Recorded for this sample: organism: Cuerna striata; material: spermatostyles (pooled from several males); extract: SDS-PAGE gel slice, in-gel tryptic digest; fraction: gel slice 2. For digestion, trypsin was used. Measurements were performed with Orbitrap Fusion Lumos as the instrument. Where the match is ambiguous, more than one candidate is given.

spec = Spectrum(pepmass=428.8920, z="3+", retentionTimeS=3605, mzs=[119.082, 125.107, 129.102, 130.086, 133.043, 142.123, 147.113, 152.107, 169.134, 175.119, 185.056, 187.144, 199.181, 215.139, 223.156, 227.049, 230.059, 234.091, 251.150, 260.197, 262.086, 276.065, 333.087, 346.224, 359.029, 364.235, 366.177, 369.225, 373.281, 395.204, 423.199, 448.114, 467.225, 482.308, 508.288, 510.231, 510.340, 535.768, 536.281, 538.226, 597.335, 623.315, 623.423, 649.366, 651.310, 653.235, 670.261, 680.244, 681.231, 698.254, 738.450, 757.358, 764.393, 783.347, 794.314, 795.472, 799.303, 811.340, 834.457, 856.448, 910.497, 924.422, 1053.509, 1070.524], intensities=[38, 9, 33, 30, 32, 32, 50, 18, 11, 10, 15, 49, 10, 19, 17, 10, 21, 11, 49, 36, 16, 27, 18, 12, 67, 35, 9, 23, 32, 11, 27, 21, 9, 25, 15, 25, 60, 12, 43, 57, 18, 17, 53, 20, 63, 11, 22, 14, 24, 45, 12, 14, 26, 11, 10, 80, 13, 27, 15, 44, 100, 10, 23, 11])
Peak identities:
- 129.102: y1-H2O
- 130.086: y1-NH3
- 133.043: immonium C(cam)
- 147.113: y1
- 187.144: y3++
- 215.139: b2
- 260.197: y2
- 333.087: internal-C[Carbamidomethyl]DG
- 364.235: internal-LHL
- 366.177: internal-DLH
- 373.281: y3
- 423.199: internal-GDLH
- 448.114: internal-C[Carbamidomethyl]DGD
- 510.340: y4
- 535.768: y9++
- 623.423: y5
- 738.450: y6
- 795.472: y7
- 910.497: y8
- 1053.509: y9-NH3
- 1070.524: y9
First choice: LTC[Carbamidomethyl]DGDLHLLK
Certainty: 0.99
Modifications: carbamidomethylation on C3; Formula: C55H93N15O18S; Calculated mass: 1283.6544 Da; Matched intensity: 43%; Neutral mass: 1283.654 Da